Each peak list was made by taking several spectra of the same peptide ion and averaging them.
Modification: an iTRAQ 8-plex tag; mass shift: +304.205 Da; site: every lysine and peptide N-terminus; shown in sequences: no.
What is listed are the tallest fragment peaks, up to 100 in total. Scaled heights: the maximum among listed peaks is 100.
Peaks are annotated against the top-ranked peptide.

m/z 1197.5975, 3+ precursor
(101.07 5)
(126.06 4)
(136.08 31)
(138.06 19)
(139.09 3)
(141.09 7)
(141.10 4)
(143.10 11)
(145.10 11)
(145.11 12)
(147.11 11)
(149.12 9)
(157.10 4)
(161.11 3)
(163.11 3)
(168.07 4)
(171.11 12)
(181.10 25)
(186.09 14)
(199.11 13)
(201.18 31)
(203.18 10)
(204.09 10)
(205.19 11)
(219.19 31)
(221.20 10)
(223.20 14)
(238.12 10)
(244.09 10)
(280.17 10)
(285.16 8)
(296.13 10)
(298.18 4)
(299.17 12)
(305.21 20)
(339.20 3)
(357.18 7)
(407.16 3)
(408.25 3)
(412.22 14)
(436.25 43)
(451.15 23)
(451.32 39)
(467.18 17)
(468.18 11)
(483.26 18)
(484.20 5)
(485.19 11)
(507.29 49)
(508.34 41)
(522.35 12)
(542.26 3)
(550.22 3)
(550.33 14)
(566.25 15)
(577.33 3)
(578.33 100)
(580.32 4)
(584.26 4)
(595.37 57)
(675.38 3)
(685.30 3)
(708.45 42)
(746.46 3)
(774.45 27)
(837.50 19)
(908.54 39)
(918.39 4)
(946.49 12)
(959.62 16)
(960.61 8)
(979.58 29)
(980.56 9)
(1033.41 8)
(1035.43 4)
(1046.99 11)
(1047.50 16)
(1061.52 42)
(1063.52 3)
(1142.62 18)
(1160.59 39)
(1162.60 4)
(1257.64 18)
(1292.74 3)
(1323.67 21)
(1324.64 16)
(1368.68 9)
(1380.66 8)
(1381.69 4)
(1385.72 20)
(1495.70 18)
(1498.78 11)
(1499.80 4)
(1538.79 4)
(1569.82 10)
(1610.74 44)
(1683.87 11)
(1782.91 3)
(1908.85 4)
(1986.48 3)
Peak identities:
578.33,b3
595.37,y3
507.29,b2
1610.74,b13
436.25,b1
708.45,y4
1061.52,b8
508.34,y2
1160.59,b9
451.32,y1
908.54,y6
136.08,imm. Y
979.58,y7
774.45,b5
181.10,int(PT-H2O)
451.15,int(YGDD)
1323.67,b10
305.21,cleaved tag
1385.72,y10
837.50,y5
1257.64,y9
1142.62,y8
483.26,int(PTVNA)
1495.70,b12
550.33,a3
412.22,int(PTVN)
186.09,int(NA)
199.11,int(PT)
299.17,int(NAL)
171.11,int(PT-CO)
946.49,b7
1683.87,y13
1498.78,y11
1569.82,y12
244.09,int(QD)
280.17,int(PTV-H2O)
1368.68,y10-NH3
980.56,y7 isotope
1380.66,b11
285.16,int(VNA)
357.18,int(LQD)
484.20,int(PVGDD)
101.07,imm. Q
1499.80,y11 isotope
157.10,int(VG)
1381.69,b11 isotope
298.18,int(PTV)
1782.91,y14
675.38,b4
408.25,a1
746.46,a5
339.20,int(AAPV)
407.16,int(QDY)
Best candidate: MAAPVGDDVYGDDPTVNALQDYAAELSGK
Reliability: secure, 99%
Molecular formula: C142[13C]14H244N38[15N]2O54S
Monoisotopic mass: 3589.7708 Da
Bond coverage: 26 of 28
From protein: Low specificity L-threonine aldolase (ltaE, P75823)
Order taken from the database: G6-D7, P14-T15

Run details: Sample origin: Escherichia coli. Note that fragmentation was by HCD.